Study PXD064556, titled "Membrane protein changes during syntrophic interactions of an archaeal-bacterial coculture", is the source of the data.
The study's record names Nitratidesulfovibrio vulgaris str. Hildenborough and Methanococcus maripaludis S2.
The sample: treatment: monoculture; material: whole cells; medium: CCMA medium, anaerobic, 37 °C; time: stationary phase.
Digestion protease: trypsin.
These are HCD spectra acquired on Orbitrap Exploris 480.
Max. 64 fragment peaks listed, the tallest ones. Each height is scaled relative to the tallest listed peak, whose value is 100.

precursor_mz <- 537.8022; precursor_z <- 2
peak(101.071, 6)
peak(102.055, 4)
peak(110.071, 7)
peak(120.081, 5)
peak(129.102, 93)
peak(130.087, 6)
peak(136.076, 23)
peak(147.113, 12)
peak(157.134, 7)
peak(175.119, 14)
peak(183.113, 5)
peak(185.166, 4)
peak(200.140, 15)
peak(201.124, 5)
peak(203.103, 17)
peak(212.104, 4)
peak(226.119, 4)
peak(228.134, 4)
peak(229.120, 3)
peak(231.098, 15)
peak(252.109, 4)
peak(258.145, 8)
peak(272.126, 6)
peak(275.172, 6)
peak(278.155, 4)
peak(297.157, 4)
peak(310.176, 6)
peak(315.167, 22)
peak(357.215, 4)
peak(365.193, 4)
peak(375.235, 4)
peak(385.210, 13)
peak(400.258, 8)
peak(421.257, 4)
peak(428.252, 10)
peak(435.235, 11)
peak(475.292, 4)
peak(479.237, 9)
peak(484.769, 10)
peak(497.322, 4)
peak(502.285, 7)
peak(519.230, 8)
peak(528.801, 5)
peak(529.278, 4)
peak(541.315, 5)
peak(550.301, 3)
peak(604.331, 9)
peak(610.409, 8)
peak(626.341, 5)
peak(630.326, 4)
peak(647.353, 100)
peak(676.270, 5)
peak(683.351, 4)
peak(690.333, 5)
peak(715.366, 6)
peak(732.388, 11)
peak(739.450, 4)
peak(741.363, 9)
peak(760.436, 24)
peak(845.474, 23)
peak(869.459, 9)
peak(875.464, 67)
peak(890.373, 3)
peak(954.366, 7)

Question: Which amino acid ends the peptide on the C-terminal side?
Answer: Arginine (R).

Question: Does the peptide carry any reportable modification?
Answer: No modifications to list.

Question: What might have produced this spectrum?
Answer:
#1 AKDIPEFVR, secure

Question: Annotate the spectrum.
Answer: y1 175.12; y3 421.26; y4 550.30; y5 647.35; y6 760.44; y7 875.46; y8++ 502.29; b2 200.14; b3 315.17; b4 428.25; y5-NH3 630.33; b2-NH3 183.11; b3-H2O 297.16; a4 400.26; precursor-H2O++ 528.80; int DI-CO 201.12; int DI 229.12; int KDI 357.22; E immonium 102.06; F immonium 120.08
Probable second peptide in the scan: M(+15.99)NREEYDLLVKDNHISR, charge 4, m/z 537.77; its peaks: y3 375.24; y5 626.34; b5 676.27; y6 741.36; y7 869.46; b7 954.37